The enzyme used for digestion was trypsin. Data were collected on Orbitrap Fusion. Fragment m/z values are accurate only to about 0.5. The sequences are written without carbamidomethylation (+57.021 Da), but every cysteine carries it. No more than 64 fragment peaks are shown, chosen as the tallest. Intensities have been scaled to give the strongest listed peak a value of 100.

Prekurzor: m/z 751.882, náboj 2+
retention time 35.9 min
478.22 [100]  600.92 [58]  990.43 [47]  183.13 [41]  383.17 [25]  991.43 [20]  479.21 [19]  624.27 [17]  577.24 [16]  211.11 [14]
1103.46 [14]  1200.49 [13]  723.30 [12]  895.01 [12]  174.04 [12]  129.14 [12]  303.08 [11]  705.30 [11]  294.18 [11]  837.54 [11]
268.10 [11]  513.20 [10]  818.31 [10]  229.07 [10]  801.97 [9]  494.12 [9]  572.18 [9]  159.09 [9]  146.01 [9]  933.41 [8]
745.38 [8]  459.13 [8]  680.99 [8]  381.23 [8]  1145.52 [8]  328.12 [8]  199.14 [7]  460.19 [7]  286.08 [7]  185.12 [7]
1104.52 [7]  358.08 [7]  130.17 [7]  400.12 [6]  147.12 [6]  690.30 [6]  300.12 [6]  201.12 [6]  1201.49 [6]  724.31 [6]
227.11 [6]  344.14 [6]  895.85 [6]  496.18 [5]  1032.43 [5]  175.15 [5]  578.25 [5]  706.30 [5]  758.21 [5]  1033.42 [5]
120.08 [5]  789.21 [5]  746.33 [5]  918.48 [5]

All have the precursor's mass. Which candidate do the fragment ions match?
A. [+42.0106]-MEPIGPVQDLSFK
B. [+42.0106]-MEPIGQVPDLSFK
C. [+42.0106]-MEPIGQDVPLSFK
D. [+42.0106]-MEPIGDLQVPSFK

Candidate D. The b and y ions that match come to 14 for A, 15 for B, 15 for C and 17 for D.

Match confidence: 99%
Marked peaks:
120.08: imm F
129.14: y(1)-H2O
146.01: a(1)
174.04: b(1)
294.18: y(2)
303.08: b(2)
381.23: y(3)
400.12: b(3)
478.22: y(4)
479.21: y(4) M+1
513.20: b(4)
577.24: y(5)
578.25: y(5) M+1
600.92: y(11)²⁺
705.30: y(6)
706.30: y(6) M+1
818.31: y(7)
933.41: y(8)
990.43: y(9)
991.43: y(9) M+1
1103.46: y(10)
1200.49: y(11)
1201.49: y(11) M+1